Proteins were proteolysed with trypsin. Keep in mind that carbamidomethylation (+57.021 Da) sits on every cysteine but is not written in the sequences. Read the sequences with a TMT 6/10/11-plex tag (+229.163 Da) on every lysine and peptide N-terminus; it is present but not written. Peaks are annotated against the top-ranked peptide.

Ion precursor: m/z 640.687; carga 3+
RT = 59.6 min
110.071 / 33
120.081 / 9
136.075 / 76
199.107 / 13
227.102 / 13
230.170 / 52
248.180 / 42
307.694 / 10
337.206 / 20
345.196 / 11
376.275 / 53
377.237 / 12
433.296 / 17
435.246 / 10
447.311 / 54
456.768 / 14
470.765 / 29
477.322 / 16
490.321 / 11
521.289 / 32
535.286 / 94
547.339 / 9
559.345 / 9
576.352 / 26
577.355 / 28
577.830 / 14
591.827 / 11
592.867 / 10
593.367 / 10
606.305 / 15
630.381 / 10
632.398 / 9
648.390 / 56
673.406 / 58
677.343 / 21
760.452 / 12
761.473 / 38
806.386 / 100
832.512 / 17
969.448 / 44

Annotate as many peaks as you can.
m/z 376.28: y1 +K
m/z 447.31: y2 +A
m/z 576.35: y3 +E
m/z 673.41: y4 +P
m/z 337.21: y4^2
m/z 377.24: b1 +F
m/z 490.32: b2 +L
m/z 577.36: b3 +S
m/z 648.39: b4 +A
m/z 761.47: b5 +L
m/z 832.51: b6 +A
m/z 559.35: b3-H2O
m/z 630.38: b4-H2O
m/z 120.08: F immonium
m/z 230.17: intact tag

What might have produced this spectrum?
FLSALAGENDPEAK (99%)

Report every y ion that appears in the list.
y1, y2, y3 and y4.

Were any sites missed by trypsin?
No, none.

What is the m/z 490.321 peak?
For m/z 490.321, the assignment is b2: the first 2 residues (FL), charge 1+.